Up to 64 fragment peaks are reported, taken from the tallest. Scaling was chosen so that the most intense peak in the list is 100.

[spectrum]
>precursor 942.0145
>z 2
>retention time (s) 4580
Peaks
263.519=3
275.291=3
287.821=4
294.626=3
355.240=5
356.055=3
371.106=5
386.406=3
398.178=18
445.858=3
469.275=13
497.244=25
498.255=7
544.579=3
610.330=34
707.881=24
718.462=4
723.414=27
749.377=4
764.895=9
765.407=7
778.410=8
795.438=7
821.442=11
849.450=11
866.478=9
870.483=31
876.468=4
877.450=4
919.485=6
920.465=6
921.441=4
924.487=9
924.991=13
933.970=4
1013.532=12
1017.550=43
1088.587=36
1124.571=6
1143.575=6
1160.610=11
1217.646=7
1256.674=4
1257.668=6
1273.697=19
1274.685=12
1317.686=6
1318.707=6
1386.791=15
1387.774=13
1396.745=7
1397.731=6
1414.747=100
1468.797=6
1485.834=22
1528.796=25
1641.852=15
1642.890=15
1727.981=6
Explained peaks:
ion	m/z
b3	355.240
y3	398.178
b4	469.275
y4	497.244
y5	610.330
y12++	707.881
y6	723.414
y13++	764.895
b7-NH3	778.410
b7	795.438
y14++	821.442
b8-NH3	849.450
b8	866.478
y7	870.483
y15-H2O++	876.468
b9	1013.532
y8	1017.550
y9	1088.587
b10-NH3	1143.575
b10	1160.610
b11-NH3	1256.674
b11-NH3 isotope	1257.668
b11	1273.697
y11	1317.686
b12	1386.791
y12-H2O	1396.745
y12-NH3	1397.731
y12	1414.747
b13-NH3	1468.797
b13	1485.834
y13	1528.796
y14	1641.852
b15	1727.981
Peptide candidates:
* LQLNPTQAFFLLVNQH | very strong, 99%
Precursor mass error: +2.3 ppm
Share of listed intensity explained: 79%
Protein's organism: Homo sapiens
Neutral mass: 1882.014 Da
Residues the ladder does not order: L1-Q2, T6-Q7, N14-Q15

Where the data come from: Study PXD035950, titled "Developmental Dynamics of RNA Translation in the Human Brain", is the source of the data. The sample originates from Homo sapiens. Sample conditions: material: cerebral cortex; time: adult. The protein sample was treated with trypsin for digestion. Mass spectrometer: LTQ Orbitrap Velos. Fragmentation method: CID.